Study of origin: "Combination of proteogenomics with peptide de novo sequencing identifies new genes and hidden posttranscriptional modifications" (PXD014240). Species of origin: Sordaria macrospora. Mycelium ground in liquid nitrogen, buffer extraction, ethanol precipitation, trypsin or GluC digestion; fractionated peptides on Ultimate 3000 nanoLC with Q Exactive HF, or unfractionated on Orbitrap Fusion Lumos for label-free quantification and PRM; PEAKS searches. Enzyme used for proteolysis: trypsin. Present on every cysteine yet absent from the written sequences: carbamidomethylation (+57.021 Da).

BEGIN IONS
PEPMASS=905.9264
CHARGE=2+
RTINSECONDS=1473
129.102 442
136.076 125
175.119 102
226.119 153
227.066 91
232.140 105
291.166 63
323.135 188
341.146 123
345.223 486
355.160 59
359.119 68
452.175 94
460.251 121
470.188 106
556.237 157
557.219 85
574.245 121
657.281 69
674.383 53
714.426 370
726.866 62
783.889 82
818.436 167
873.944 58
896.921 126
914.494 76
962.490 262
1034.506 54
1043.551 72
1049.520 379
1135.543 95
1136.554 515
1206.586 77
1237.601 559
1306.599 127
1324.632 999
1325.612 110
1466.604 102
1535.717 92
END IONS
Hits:
1. [+42.0106]-SDNKSTSSGSGSTIDIGR (99%)
Precursor error: +2.3 ppm; Backbone bonds with an ion: 13 of 17; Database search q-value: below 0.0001; From protein: Uncharacterized protein (SMACR_07572, A0A8S9A436); Taxon: Sordaria macrospora; Precursor neutral mass: 1809.838 Da; Stretches of unproven order: S1-D2, G9-S10, G11-S12, T13-I14
Ions assigned:
1324.632 y14
1237.601 y13
1136.554 y12
345.223 y3
1049.520 y11
962.490 y10
818.436 y8
556.237 b5-H2O
896.921 precursor-H2O^2+
574.245 b5
460.251 y4
470.188 b4-NH3
232.140 y2
175.119 y1
227.066 b2-H2O
557.219 b5-NH3
783.889 y16^2+
657.281 b6-H2O
359.119 b3
726.866 y15^2+
674.383 y6